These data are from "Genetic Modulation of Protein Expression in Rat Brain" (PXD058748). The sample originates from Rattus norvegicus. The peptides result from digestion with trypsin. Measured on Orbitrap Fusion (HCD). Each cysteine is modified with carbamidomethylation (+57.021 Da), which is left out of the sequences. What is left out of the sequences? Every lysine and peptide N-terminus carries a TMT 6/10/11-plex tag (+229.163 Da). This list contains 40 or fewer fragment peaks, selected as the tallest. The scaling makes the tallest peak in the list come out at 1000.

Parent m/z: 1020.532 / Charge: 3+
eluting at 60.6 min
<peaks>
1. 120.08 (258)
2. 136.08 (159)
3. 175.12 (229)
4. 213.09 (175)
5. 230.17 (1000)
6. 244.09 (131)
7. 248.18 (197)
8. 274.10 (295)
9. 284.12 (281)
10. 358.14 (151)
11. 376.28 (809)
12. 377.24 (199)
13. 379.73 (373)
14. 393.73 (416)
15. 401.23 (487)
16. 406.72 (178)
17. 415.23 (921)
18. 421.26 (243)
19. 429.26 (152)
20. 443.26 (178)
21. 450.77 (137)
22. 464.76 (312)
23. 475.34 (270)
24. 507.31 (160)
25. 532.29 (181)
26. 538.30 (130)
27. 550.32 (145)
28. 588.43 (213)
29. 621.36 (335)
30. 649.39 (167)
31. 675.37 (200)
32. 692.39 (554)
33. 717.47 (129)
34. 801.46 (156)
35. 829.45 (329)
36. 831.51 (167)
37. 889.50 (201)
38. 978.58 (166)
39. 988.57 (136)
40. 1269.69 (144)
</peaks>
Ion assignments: y1 +K at 376.28, y2 +V at 475.34, y3 +L at 588.43, y4 +E at 717.47, y5 +N at 831.51, y6 +F at 978.58, Imm-F at 120.08, Imm-Y at 136.08, whole tag at 230.17
Likeliest peptide: YRAAHVFFTDSCPDALFNELVK at M+1
How sure: 0.85
Close rivals: something else (0.15)
Elemental formula: C135[13C]8H214N32[15N]2O38S
Bonds covered: 6 of 21